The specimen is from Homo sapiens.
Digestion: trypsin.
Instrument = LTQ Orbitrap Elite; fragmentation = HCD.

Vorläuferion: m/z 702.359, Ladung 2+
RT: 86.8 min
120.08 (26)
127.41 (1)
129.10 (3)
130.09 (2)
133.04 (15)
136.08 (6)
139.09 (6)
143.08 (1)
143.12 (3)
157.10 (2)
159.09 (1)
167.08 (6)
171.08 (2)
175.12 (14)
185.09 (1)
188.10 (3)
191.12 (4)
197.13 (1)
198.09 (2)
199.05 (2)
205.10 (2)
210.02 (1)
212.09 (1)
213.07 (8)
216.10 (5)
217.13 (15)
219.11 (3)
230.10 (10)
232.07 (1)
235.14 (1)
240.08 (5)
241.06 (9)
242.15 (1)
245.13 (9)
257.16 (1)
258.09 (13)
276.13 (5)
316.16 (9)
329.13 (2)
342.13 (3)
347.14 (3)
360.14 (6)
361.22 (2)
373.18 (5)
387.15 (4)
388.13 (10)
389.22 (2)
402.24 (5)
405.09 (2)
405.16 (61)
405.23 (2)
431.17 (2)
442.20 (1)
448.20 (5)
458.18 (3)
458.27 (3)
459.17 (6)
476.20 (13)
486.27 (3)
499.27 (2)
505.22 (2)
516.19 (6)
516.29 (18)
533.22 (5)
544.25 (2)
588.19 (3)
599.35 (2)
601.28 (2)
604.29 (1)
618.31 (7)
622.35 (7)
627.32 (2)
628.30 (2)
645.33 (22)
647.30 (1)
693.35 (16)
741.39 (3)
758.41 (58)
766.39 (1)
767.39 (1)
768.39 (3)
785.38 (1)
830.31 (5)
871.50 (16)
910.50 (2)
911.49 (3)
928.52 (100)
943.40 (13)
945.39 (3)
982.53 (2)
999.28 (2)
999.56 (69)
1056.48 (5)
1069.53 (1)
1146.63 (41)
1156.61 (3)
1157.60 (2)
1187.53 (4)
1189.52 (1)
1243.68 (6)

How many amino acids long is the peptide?
13 amino acid residues.

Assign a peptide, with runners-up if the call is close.
C(cam)PFAGILENGAVR
Certainty: 99%

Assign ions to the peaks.
* 175.12 = y1
* 402.24 = y4
* 516.29 = y5
* 645.33 = y6
* 758.41 = y7
* 871.50 = y8
* 928.52 = y9
* 999.56 = y10
* 1146.63 = y11
* 1243.68 = y12
* 622.35 = y12++
* 258.09 = b2
* 405.16 = b3
* 476.20 = b4
* 533.22 = b5
* 257.16 = y2-NH3
* 627.32 = y6-H2O
* 911.49 = y9-NH3
* 982.53 = y10-NH3
* 240.08 = b2-H2O
* 387.15 = b3-H2O
* 458.18 = b4-H2O
* 133.04 = a1
* 230.10 = a2
* 448.20 = a4
* 505.22 = a5
* 693.35 = prec-H2O++
* 191.12 = int FA-CO
* 217.13 = int PF-CO
* 219.11 = int FA
* 242.15 = int AGI
* 245.13 = int PF
* 276.13 = int FAG
* 316.16 = int PFA
* 389.22 = int FAGI
* 599.35 = int PFAGIL
* 120.08 = immonium F

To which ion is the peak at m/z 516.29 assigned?
The peak at m/z 516.29 is the ion y5, which here means the last 5 residues (NGAVR), charge 1+.

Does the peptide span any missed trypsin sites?
Zero.

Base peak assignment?
m/z 928.52 is identified as y9, representing the last 9 residues (GILENGAVR), charge 1+.

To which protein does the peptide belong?
Beta-2-glycoprotein 1 (APOH, P02749), residues 84 to 96.